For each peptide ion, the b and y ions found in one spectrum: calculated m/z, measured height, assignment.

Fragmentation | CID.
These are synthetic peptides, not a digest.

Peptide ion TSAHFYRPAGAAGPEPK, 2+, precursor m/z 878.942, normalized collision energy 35
244.166[1] [y2]
260.124[1] [b3]
373.208[1] [y3]
397.183[10] [b4]
399.211[2] [y9++]
470.261[11] [y4]
480.738[1] [b8++]
516.257[6] [b9++]
527.282[23] [y5]
544.251[19] [b5]
580.286[8] [b11++]
598.320[20] [y6]
607.320[2] [y12++]
615.804[15] [b12++]
644.315[18] [b13++]
669.357[9] [y7]
680.854[11] [y13++]
692.841[4] [b14++]
707.315[15] [b6]
726.378[16] [y8]
749.383[40] [y14++]
757.363[100] [b15++]
784.902[27] [y15++]
797.415[7] [y9]
805.889[13] [b16++]
828.418[10] [y16++]
863.416[47] [b7]
894.468[39] [y10]
960.469[2] [b8]
1031.506[13] [b9]
1050.569[24] [y11]
1088.527[10] [b10]
1159.564[26] [b11]
1213.632[36] [y12]
1230.601[42] [b12]
1287.623[34] [b13]
1360.701[25] [y13]
1384.676[3] [b14]
1497.760[3] [y14]
1513.718[95] [b15]
1568.797[1] [y15]

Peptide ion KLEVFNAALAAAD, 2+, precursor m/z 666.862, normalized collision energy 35
205.082[4] [y2]
242.186[1] [b2]
276.119[5] [y3]
347.156[6] [y4]
366.208[1] [b6++]
371.229[1] [b3]
437.245[1] [b8++]
460.240[7] [y5]
470.297[9] [b4]
493.787[5] [b9++]
529.306[31] [b10++]
531.277[4] [y6]
564.824[83] [b11++]
600.343[100] [b12++]
602.314[3] [y7]
617.366[6] [b5]
716.357[3] [y8]
731.409[3] [b6]
802.446[6] [b7]
863.426[5] [y9]
873.483[11] [b8]
962.494[2] [y10]
986.567[22] [b9]
1057.604[21] [b10]
1091.537[1] [y11]
1128.641[17] [b11]
1199.678[1] [b12]
1204.621[1] [y12]

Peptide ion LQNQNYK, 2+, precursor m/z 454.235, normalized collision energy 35
147.113[8] [y1]
242.150[36] [b2]
310.176[5] [y2]
333.664[2] [y5++]
356.193[4] [b3]
397.693[39] [y6++]
424.219[25] [y3]
484.251[8] [b4]
552.278[24] [y4]
598.294[5] [b5]
666.321[100] [y5]
761.358[10] [b6]
794.379[7] [y6]

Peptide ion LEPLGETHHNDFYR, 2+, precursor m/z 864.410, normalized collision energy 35
243.134[1] [b2]
338.182[1] [y2]
340.187[1] [b3]
439.224[1] [b8++]
453.271[1] [b4]
485.251[8] [y3]
494.723[1] [y7++]
510.292[1] [b5]
545.247[1] [y8++]
600.278[2] [y4]
609.768[1] [y9++]
622.289[1] [b11++]
638.279[5] [y10++]
639.335[3] [b6]
694.821[1] [y11++]
695.823[1] [b12++]
714.321[6] [y5]
740.383[1] [b7]
743.347[100] [y12++]
777.355[1] [b13++]
807.868[3] [y13++]
851.379[10] [y6]
877.441[2] [b8]
988.438[6] [y7]
1014.500[3] [b9]
1089.486[6] [y8]
1128.543[1] [b10]
1218.529[1] [y9]
1243.570[5] [b11]
1275.550[5] [y10]
1388.634[1] [y11]
1390.639[1] [b12]
1485.687[2] [y12]
1553.702[1] [b13]

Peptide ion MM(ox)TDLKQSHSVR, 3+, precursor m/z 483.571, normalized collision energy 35
175.119[3] [y1]
181.113[1] [y3++]
249.643[3] [y4++]
274.187[1] [y2]
279.083[12] [b2]
293.159[1] [y5++]
357.188[3] [y6++]
361.219[10] [y3]
368.672[1] [b6++]
380.131[3] [b3]
421.236[7] [y7++]
432.701[2] [b7++]
476.217[3] [b8++]
477.778[100] [y8++]
495.158[7] [b4]
498.278[7] [y4]
535.291[17] [y9++]
544.747[4] [b9++]
585.815[82] [y10++]
588.263[2] [b10++]
608.242[4] [b5]
637.797[3] [b11++]
659.333[46] [y11++]
713.369[10] [y6]
736.337[2] [b6]
841.464[1] [y7]
864.395[1] [b7]
951.427[1] [b8]
954.548[1] [y8]
1069.575[1] [y9]

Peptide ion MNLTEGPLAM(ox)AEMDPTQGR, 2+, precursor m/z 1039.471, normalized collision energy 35
359.175[4] [b3]
360.199[1] [y3]
460.222[1] [b4]
461.247[4] [y4]
558.299[100] [y5]
576.245[3] [y10++]
589.265[5] [b5]
611.763[1] [y11++]
646.286[3] [b6]
668.305[3] [y12++]
673.326[31] [y6]
716.832[6] [y13++]
743.339[3] [b7]
745.342[24] [y14++]
804.367[30] [y7]
809.864[13] [y15++]
856.423[18] [b8]
860.387[36] [y16++]
916.930[22] [y17++]
927.460[16] [b9]
933.409[32] [y8]
973.951[8] [y18++]
1004.447[41] [y9]
1074.496[10] [b10]
1145.533[5] [b11]
1151.482[49] [y10]
1222.519[64] [y11]
1274.576[13] [b12]
1335.603[4] [y12]
1405.616[18] [b13]
1432.656[40] [y13]
1489.677[80] [y14]
1520.643[49] [b14]
1617.696[4] [b15]
1618.720[23] [y15]
1718.743[6] [b16]
1719.768[10] [y16]
1846.802[5] [b17]
1903.823[6] [b18]

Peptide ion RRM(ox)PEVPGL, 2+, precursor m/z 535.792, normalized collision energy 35
189.123[1] [y2]
279.152[2] [b4++]
286.176[100] [y3]
313.210[10] [b2]
343.674[71] [b5++]
385.245[43] [y4]
393.208[65] [b6++]
441.734[7] [b7++]
460.245[33] [b3]
470.245[33] [b8++]
557.298[1] [b4]
611.340[23] [y6]
686.340[23] [b5]
758.375[4] [y7]
785.409[9] [b6]
914.476[3] [y8]
939.483[1] [b8]

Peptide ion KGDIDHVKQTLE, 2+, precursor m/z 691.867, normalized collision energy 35
261.145[3] [y2]
301.151[6] [b3]
333.664[1] [b6++]
359.211[1] [y6++]
362.192[2] [y3]
383.198[1] [b7++]
414.235[3] [b4]
427.740[1] [y7++]
447.246[2] [b8++]
485.254[1] [y8++]
490.251[4] [y4]
511.275[9] [b9++]
529.262[24] [b5]
541.796[1] [y9++]
561.799[14] [b10++]
599.309[2] [y10++]
618.341[100] [b11++]
618.346[100] [y5]
627.820[21] [y11++]
666.321[11] [b6]
717.414[5] [y6]
765.389[34] [b7]
854.473[26] [y7]
893.484[17] [b8]
969.500[5] [y8]
1021.543[7] [b9]
1082.584[7] [y9]
1122.590[3] [b10]
1197.611[1] [y10]
1235.674[1] [b11]
1254.632[4] [y11]

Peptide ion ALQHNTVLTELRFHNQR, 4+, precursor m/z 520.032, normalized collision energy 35
152.092[1] [y2++]
175.119[1] [y1]
185.128[2] [b2]
185.431[2] [y4+++]
209.114[1] [y3++]
225.627[1] [b4++]
234.454[1] [y5+++]
286.488[1] [y6+++]
303.178[1] [y2]
313.187[1] [b3]
324.182[3] [y7+++]
333.172[5] [b6++]
351.178[2] [y5++]
367.197[1] [y8+++]
382.706[7] [b7++]
400.879[9] [y9+++]
417.220[3] [y3]
429.228[2] [y6++]
438.574[24] [y10+++]
450.246[1] [b4]
459.593[1] [b12+++]
471.597[2] [y11+++]
485.770[10] [y7++]
489.772[3] [b9++]
505.279[5] [y12+++]
508.616[7] [b13+++]
543.294[1] [y13+++]
550.291[11] [y8++]
554.279[2] [y4]
554.293[2] [b10++]
554.302[2] [b14+++]
564.289[2] [b5]
588.980[2] [y14+++]
592.316[1] [b15+++]
600.815[60] [y9++]
610.835[1] [b11++]
631.666[8] [y15+++]
657.357[100] [y10++]
665.337[13] [b6]
669.361[2] [y16+++]
688.886[2] [b12++]
701.348[1] [y5]
706.891[6] [y11++]
757.415[1] [y12++]
762.420[1] [b13++]
764.405[9] [b7]
814.437[1] [y13++]
830.950[1] [b14++]
857.449[1] [y6]
877.489[2] [b8]
882.966[1] [y14++]
946.996[1] [y15++]
970.533[1] [y7]
978.537[1] [b9]
1099.576[1] [y8]
1107.579[1] [b10]
1313.707[1] [y10]

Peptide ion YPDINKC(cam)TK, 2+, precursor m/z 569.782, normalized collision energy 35
248.160[3] [y2]
261.123[7] [b2]
268.647[1] [y4++]
325.668[1] [y5++]
376.150[15] [b3]
382.210[6] [y6++]
408.191[11] [y3]
439.724[45] [y7++]
446.205[1] [b7++]
488.250[100] [y8++]
496.729[1] [b8++]
536.286[6] [y4]
603.277[3] [b5]
650.329[24] [y5]
731.372[6] [b6]
763.413[25] [y6]
878.440[40] [y7]
891.403[2] [b7]
975.493[10] [y8]
992.451[7] [b8]

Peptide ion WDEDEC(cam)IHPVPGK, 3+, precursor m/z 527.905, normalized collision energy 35
147.113[1] [y1]
151.097[1] [y3++]
204.134[1] [y2]
249.158[1] [y5++]
301.187[9] [y3]
302.114[12] [b2]
317.687[24] [y6++]
374.229[17] [y7++]
400.255[1] [y4]
431.156[3] [b3]
454.245[34] [y8++]
497.308[13] [y5]
518.766[27] [y9++]
543.203[3] [b8++]
546.183[2] [b4]
576.279[31] [y10++]
634.367[3] [y6]
640.801[100] [y11++]
641.264[100] [b10++]
675.226[2] [b5]
689.790[6] [b11++]
698.314[56] [y12++]
718.301[5] [b12++]
747.451[1] [y7]
835.256[1] [b6]
907.482[1] [y8]
948.340[1] [b7]
1036.524[1] [y9]
1085.399[1] [b8]

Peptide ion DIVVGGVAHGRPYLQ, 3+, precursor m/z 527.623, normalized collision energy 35
229.118[9] [b2]
260.160[1] [y2]
328.187[6] [b3]
367.203[1] [y6++]
423.224[1] [y3]
424.735[1] [b9++]
427.255[3] [b4]
435.733[1] [y7++]
453.246[1] [b10++]
471.251[1] [y8++]
484.277[1] [b5]
520.277[1] [y4]
541.298[1] [b6]
549.296[2] [y10++]
577.807[11] [y11++]
579.823[1] [b12++]
627.341[20] [y12++]
640.366[1] [b7]
661.354[1] [b13++]
676.875[100] [y13++]
711.404[1] [b8]
717.896[2] [b14++]
733.399[1] [y6]
733.417[1] [y14++]
848.462[1] [b9]
870.458[1] [y7]
941.495[1] [y8]